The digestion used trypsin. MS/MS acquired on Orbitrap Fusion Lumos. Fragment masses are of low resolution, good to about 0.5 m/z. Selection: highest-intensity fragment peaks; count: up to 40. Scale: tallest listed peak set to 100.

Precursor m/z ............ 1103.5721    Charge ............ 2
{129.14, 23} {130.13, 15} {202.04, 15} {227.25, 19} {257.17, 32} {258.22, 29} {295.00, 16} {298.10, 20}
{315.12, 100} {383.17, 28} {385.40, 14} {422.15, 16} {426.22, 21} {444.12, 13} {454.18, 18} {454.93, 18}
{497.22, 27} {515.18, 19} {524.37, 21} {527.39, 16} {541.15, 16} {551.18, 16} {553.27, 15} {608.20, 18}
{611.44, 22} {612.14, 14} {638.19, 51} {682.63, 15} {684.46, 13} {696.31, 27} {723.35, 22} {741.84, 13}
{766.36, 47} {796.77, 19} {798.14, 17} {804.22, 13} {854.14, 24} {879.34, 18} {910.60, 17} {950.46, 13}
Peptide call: AQDLSNLENTVAALKSEFQK
Posterior probability: 0.90
Elemental formula: C95H156N26O34 | Monoisotopic mass: 2205.1277 Da | Error: +0.9 ppm | Explained intensity: 47% | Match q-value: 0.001 | Precursor neutral mass: 2205.130 Da | Order not fixed by the main ion series: A1-D3, L4-S5, N6-A12, F18-K20
Annotated peaks:
b3+: 315.12
y5+: 638.19
y6+: 766.36
y2-H2O+: 257.17
b5-H2O+: 497.22
y1-H2O+: 129.14
y11++ or b6-H2O+: 611.44
b3-NH3+: 298.10
b5+: 515.18
y7+: 879.34
y3+: 422.15
y4+: 551.18
b6-NH3+: 612.14
y8+: 950.46